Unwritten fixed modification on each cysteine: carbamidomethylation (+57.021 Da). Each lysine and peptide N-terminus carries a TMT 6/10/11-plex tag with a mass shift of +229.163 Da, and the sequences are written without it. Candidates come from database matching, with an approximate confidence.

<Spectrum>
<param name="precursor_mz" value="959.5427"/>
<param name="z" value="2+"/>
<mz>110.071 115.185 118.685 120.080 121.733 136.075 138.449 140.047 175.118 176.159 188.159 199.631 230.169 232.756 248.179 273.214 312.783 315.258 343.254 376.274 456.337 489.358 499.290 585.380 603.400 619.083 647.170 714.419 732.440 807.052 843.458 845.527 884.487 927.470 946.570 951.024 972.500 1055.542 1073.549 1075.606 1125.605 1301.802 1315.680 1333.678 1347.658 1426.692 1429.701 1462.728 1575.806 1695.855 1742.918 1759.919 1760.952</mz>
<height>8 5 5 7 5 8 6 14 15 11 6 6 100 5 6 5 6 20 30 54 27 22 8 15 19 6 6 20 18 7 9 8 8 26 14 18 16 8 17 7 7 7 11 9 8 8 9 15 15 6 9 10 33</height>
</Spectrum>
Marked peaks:
230.169: cleaved tag
315.258: a1
343.254: b1
376.274: y1
456.337: b2
489.358: y2
585.380: b3
603.400: y3
714.419: b4
732.440: y4
843.458: b5
845.527: y5
946.570: y6
951.024: precursor-17(2+)
972.500: b6
1055.542: b7-18
1073.549: b7
1075.606: y7
1315.680: b9
1333.678: y9
1429.701: b10
1462.728: y10
1575.806: y11
Match: ILEQ(+0.98)EETIENLK
How sure: confident, 99%
Mods: deamidation on Q4
Chemical formula: C79[13C]8H146N16[15N]2O29
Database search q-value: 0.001
Taxon: Nematostella vectensis
Measured neutral mass: 1917.071 Da
Order taken from the database: none

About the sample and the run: This sample is of Nematostella vectensis origin. Experimental condition: material: decellularized mesoglea (extracellular matrix). The proteins had been digested by trypsin. Recorded on Q Exactive.